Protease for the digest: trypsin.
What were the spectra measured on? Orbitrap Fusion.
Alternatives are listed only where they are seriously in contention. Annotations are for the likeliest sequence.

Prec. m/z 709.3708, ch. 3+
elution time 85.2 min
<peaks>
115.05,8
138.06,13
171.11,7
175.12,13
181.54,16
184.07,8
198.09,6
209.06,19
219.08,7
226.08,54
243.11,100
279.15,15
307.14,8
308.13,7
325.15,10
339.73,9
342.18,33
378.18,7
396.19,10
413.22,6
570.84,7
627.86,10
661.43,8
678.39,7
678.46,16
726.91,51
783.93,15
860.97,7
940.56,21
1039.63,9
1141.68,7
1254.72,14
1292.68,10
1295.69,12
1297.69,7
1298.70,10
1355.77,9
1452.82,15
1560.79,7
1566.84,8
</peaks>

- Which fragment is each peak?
  y(1) (175.12), y(3) (678.46), y(3)++ (339.73), y(5) (940.56), y(6) (1039.63), y(7)++ (570.84), y(8) (1254.72), y(8)++ (627.86), y(9) (1355.77), y(9)++ (678.39), y(10) (1452.82), y(10)++ (726.91), y(11)++ (783.93), b(2) (243.11), b(3) (342.18), b(4) (413.22), y(3)-NH3 (661.43), b(2)-NH3 (226.08), b(3)-NH3 (325.15), b(4)-NH3 (396.19), int(VA) (171.11), int(AM(ox)) (219.08)

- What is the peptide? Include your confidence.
  NQVAM(ox)NPTNTVFDAK(tmtpro)R
Estimated confidence: 99%

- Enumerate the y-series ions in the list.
  y1, y3, y5, y6, y7, y8, y9, y10 and y11.